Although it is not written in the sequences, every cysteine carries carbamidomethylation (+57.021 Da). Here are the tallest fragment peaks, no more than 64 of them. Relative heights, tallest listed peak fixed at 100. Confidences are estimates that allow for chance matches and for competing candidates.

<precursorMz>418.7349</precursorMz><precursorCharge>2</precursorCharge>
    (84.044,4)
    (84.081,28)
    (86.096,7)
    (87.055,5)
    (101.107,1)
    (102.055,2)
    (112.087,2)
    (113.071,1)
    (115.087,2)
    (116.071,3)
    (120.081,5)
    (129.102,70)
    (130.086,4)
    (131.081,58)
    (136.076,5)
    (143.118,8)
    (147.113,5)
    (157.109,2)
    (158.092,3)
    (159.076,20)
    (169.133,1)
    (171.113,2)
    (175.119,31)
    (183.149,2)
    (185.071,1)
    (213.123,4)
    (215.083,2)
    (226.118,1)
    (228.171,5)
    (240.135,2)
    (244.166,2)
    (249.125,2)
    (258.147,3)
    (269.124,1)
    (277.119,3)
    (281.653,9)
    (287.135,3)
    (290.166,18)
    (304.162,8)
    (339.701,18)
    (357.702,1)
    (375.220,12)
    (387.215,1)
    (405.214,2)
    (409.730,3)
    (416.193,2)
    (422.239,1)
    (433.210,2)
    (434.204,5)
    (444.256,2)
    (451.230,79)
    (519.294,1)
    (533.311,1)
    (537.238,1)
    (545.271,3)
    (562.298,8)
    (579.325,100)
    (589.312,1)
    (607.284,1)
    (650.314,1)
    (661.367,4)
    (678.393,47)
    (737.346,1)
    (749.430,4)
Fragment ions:
y4	579.325
y3	451.230
a2	131.081
y5	678.393
y1	175.119
immonium K-17	84.081
b2	159.076
y4^2+	290.166
y5^2+	339.701
y6^2+	375.220
y4-17^2+	281.653
y4-17	562.298
y2	304.162
internal-AV-28	143.118
internal-VK	228.171
immonium F	120.081
y3-17	434.204
immonium E-18	84.044
y5-17	661.367
y6	749.430
internal-FE	277.119
y1-17	158.092
b3	258.147
p-18^2+	409.730
y2-17	287.135
internal-FE-28	249.125
immonium E	102.055
b3-18	240.135
internal-KFE	405.214
internal-AV	171.113
y1-18	157.109
immonium R-17	112.087
b5	533.311
immonium K	101.107
Proposed peptide: SAVKFER, probability 99%
Mods: none; Chemical formula: C37H61N11O11; Theoretical neutral mass: 835.4552 Da; Error: +0.1 ppm; Intensity explained: 78%; Bonds covered: 6 of 6; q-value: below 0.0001; Protein match: Uncharacterized protein (KIW84_046253, A0A9D5AYE9); Location: 75-81; Species: Pisum sativum; Measured neutral mass: 835.455 Da

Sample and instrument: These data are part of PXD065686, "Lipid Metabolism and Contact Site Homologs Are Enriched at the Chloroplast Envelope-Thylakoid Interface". Taxon: Lathyrus oleraceus. Recorded for this sample: material: chloroplast membrane fraction; extract: sucrose gradient membrane fraction, in-gel tryptic digest. The protease used was trypsin. The data come from Orbitrap Eclipse.